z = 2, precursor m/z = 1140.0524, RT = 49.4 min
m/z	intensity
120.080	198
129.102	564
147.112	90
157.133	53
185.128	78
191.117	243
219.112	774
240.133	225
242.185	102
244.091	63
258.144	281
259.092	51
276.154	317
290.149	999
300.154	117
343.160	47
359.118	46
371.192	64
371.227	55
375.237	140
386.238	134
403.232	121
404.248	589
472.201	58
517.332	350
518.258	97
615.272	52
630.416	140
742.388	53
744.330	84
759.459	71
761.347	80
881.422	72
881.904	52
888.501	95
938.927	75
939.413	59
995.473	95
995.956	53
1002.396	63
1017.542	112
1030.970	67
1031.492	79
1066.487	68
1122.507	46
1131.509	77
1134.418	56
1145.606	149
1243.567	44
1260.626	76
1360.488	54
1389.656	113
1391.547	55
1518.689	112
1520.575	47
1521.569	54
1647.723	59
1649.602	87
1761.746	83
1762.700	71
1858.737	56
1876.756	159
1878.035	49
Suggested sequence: FAALDNEEEDKEEEIIKEK (prob. 0.99)
Modifications: none | Monoisotopic mass: 2278.0853 Da | Mass error: +2.2 ppm | Explained intensity: 75% | Protein: ATP-binding cassette sub-family F member 1 (ABCF1, Q8NE71) | Observed mass: 2278.090 Da | Stretches of unproven order: F1-A2, N6-E7, E8-K11
Identified fragments: 120.080 imm. F, 129.102 y1-H2O, 147.112 y1, 157.133 int(AL-CO), 185.128 int(AL), 191.117 a2, 219.112 b2, 242.185 int(IK), 244.091 int(NE), 258.144 y2-H2O, 259.092 int(EE), 276.154 y2, 290.149 b3, 300.154 int(ALD), 343.160 int(LDN), 359.118 int(DNE), 371.192 int(AALD), 371.227 int(IKE), 375.237 a4, 386.238 y3-H2O, 403.232 b4, 404.248 y3, 472.201 int(LDNE), 517.332 y4, 518.258 b5, 615.272 b6-NH3, 630.416 y5, 759.459 y6, 761.347 b7, 881.422 y14(2+), 888.501 y7, 938.927 y15(2+), 995.473 y16(2+), 1002.396 b9-NH3, 1017.542 y8

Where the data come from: Sample organism: Homo sapiens. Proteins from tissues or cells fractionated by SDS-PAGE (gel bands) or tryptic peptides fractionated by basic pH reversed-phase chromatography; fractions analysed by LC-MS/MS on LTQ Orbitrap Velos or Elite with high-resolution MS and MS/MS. The sample: clinical group: histologically normal; time: adult; material: CD8+ T cells; extract: basic reversed-phase peptide fractionation; method: basic reversed-phase fractionation, LTQ Orbitrap Elite; fraction: 20. The proteins underwent trypsin digestion. Which fragmentation method? HCD.